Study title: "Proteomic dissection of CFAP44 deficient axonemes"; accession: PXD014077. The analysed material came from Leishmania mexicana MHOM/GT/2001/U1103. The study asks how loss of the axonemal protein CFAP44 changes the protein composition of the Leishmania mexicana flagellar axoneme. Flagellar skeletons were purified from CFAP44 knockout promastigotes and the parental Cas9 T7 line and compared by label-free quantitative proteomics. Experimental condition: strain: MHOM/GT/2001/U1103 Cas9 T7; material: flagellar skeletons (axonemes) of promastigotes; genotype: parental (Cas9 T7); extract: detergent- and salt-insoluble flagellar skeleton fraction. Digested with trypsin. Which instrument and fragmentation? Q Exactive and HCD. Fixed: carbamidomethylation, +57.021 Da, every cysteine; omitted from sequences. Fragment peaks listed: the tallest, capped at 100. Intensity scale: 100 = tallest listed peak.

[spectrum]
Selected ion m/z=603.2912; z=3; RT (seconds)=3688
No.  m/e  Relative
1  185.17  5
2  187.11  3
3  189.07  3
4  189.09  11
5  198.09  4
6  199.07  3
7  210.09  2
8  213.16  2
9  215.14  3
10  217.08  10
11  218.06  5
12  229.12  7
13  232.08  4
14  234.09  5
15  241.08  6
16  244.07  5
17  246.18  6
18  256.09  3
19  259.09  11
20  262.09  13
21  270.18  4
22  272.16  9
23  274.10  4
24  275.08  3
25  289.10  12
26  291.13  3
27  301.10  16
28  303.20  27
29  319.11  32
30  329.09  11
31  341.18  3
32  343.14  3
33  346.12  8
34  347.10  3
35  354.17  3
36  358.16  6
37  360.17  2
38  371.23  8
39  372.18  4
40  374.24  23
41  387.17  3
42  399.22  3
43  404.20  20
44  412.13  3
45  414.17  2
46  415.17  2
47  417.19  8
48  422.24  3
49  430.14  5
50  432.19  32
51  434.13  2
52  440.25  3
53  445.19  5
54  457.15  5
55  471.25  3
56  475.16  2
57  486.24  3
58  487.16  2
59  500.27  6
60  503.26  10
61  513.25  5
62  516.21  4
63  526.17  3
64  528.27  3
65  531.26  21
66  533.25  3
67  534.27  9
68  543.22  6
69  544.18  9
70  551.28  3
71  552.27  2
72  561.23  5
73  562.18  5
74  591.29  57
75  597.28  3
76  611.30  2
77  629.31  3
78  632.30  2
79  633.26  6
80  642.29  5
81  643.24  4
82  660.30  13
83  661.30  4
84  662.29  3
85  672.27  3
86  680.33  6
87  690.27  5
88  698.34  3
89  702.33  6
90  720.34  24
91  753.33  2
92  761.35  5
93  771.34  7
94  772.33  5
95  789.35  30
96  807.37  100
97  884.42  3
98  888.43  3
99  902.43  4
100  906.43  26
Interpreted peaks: 246.18: y2 +VK; 303.20: y3 +G; 374.24: y4 +A; 534.27: y5 +C; 591.29: y6 +G; 720.34: y7 +E; 807.37: y8 +S; 906.43: y9 +V; 262.09: b2 +CT; 319.11: b3 +G; 432.19: b4 +L; 531.26: b5 +V; 660.30: b6 +E; 789.35: b7 +E; 902.43: b8 +L; 702.33: y7-H2O; 888.43: y9-H2O; 680.33: y13-NH3²⁺; 244.07: b2-H2O; 301.10: b3-H2O; 513.25: b5-H2O; 642.29: b6-H2O; 771.34: b7-H2O; 884.42: b8-H2O; 234.09: a2; 404.20: a4; 503.26: a5; 632.30: a6; 761.35: a7; 185.17: internal LV-CO; 187.11: internal VS; 189.09: internal SE-CO; 199.07: internal SE-H2O; 213.16: internal LV; 217.08: internal SE; 218.06: internal GC; 229.12: internal VE; 232.08: internal CA; 241.08: internal EE-H2O; 256.09: internal SEG-H2O; 259.09: internal EE; 270.18: internal GLV; 272.16: internal TGL; 274.10: internal SEG; 289.10: internal GCA; 329.09: internal EGC-H2O; 346.12: internal GCAG; 347.10: internal EGC; 358.16: internal VEE; 371.23: internal TGLV; 372.18: internal EEL; 399.22: internal GLVE; 434.13: internal SEGC; 471.25: internal LVEE
Best candidate: CTGLVEELVSEGCAGVK (near certain, 99%)
Modifications: only the fixed ones | Chemical formula: C74H126N20O28S2 | Calculated monoisotopic mass: 1806.8492 Da | Precursor mass error: +1.4 ppm | Matched intensity: 80% | Backbone bonds with an ion: 14 of 16 | Precursor neutral mass: 1806.852 Da | Order not shown by the fragments: C1-T2, V16-K17